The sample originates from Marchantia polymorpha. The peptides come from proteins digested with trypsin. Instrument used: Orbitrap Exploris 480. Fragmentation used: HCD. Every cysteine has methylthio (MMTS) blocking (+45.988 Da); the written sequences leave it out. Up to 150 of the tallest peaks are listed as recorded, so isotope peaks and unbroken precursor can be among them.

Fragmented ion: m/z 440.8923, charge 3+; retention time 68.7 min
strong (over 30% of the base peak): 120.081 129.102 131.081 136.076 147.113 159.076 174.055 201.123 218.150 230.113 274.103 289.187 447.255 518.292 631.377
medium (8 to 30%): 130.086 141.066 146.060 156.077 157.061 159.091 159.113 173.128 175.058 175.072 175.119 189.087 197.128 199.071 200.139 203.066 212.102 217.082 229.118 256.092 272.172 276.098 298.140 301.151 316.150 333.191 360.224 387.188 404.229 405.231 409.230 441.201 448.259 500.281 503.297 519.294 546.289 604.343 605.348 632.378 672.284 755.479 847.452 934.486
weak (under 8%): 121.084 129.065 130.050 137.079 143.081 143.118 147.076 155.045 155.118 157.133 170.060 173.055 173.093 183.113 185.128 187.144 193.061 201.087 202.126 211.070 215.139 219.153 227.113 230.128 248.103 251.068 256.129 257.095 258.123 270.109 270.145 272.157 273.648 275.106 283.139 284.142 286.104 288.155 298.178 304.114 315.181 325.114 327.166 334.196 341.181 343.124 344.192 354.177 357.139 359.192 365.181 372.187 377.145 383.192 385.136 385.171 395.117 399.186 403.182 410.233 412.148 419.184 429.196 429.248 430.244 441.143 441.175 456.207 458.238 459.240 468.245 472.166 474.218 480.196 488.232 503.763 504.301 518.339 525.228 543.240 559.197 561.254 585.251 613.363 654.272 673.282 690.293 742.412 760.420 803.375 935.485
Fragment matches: 147.113: y1, 218.150: y2, 289.187: y3, 360.224: y4, 447.255: y5, 518.292: y6, 631.377: y7, 760.420: y8, 847.452: y9, 934.486: y10, 159.076: b2, 274.103: b3, 387.188: b4, 474.218: b5, 561.254: b6, 690.293: b7, 803.375: b8, 129.102: y1-H2O, 130.086: y1-NH3, 200.139: y2-H2O, 201.123: y2-NH3, 272.157: y3-NH3, 429.248: y5-H2O, 500.281: y6-H2O, 613.363: y7-H2O, 742.412: y8-H2O, 141.066: b2-H2O, 256.092: b3-H2O, 456.207: b5-H2O, 543.240: b6-H2O, 672.284: b7-H2O, 131.081: a2, 359.192: a4, 143.081: int. AA, 147.076: int. SS-CO, 157.061: int. SS-H2O, 157.133: int. LA-CO, 175.072: int. SS, 185.128: int. LA, 189.087: int. SE-CO, 199.071: int. SE-H2O, 203.066: int. SD, 212.102: int. ASA-H2O, 217.082: int. SE, 229.118: int. DL, 230.113: int. ASA, 270.145: int. LSS-H2O, 286.104: int. SSE-H2O, 288.155: int. LSS, 298.140: int. SDL-H2O, 301.151: int. ASAA, 304.114: int. SSE, 316.150: int. SDL, 403.182: int. SDLS, 202.126: y2-NH3 isotope, 219.153: y2 isotope, 257.095: b3-H2O isotope, 275.106: b3 isotope, 448.259: y5 isotope, 519.294: y6 isotope, 632.378: y7 isotope, 673.282: b7-H2O isotope, 935.485: y10 isotope
Ranking:
1. ASDLSSELASAAAK (confidence 99%)
Monoisotopic mass: 1319.6569 Da; Precursor error: -1.4 ppm; Cleavages seen: 12 of 13; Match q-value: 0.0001